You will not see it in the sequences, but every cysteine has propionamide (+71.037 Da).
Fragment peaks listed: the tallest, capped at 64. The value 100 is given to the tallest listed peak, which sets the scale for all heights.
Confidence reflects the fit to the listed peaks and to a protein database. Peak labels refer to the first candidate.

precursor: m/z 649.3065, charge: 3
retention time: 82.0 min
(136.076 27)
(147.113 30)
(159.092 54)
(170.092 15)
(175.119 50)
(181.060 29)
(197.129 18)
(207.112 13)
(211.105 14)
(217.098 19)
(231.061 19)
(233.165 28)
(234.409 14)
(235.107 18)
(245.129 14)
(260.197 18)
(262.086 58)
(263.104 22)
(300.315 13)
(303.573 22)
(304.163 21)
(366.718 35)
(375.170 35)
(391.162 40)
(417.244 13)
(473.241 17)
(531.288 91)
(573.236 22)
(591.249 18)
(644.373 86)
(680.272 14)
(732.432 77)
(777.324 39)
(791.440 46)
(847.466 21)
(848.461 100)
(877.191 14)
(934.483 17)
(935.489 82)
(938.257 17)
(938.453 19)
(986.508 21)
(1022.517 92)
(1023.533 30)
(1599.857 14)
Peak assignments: 175.119 (y1), 304.163 (y2), 417.244 (y3), 531.288 (y4), 644.373 (y5), 791.440 (y6), 848.461 (y7), 935.489 (y8), 1022.517 (y9), 262.086 (b2), 375.170 (b3), 591.249 (b5), 777.324 (b6), 573.236 (b5-H2O), 207.112 (internal FS-CO), 217.098 (internal FS-H2O), 235.107 (internal FS), 159.092 (Imm-W)
Suggested sequence: NM[Oxidation]LSEWFSSGFLNLER [99%]
Mods: oxidation on M2
Formula: C87H128N22O27S
Mass error: -3.2 ppm
Share of listed intensity explained: 58%
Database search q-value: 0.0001
Protein match: Malonyl-CoA decarboxylase, mitochondrial (MLYCD, A5PJC5)
Observed mass: 1944.898 Da

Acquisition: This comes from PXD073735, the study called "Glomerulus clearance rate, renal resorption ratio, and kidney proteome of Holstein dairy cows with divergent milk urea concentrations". Origin (species): Bos taurus. Recorded for this sample: strain: German Holstein; material: kidney cortex and medulla; medium: total mixed ration, 15% crude protein. Protease: trypsin. The instrument in this experiment was Q Exactive HF.